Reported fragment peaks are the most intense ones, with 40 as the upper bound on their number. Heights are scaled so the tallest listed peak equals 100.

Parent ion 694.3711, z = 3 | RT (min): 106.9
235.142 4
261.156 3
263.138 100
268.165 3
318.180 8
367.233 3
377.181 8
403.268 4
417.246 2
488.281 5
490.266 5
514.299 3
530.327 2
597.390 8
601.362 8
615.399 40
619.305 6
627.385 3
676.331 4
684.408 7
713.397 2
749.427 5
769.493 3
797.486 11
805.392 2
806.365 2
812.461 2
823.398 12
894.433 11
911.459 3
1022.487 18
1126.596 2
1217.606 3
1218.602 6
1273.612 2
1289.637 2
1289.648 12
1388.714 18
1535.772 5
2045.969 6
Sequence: YVNLEGFAQPVAVFLGIPF (confidence 99%)
Modified residues: none; Elemental formula: C103H149N21O25; Theoretical neutral mass: 2080.1033 Da; Mass error: -5.7 ppm; Explained intensity: 67%; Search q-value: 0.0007; Neutral mass: 2080.091 Da; Residues the ladder does not order: Y1-V2, P10-V11, L15-F19
Fragment matches: a2 (235.142), internal FL (261.156), b2 (263.138), internal PVA (268.165), internal AVF (318.180), internal PVAV (367.233), b3 (377.181), internal VAVF (417.246), b4 (490.266), internal PVAVF (514.299), b5 (619.305), internal PVAVFL (627.385), b6 (676.331), b7-H2O (805.392), b7-NH3 (806.365), b7 (823.398), b8 (894.433), b9 (1022.487), b11 (1218.602), b12 (1289.648), b13 (1388.714), b14 (1535.772)

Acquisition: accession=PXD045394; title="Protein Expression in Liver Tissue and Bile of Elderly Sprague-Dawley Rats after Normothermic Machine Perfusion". The origin of the sample is Rattus norvegicus. The sample was digested using trypsin. Instrument of acquisition: impact II.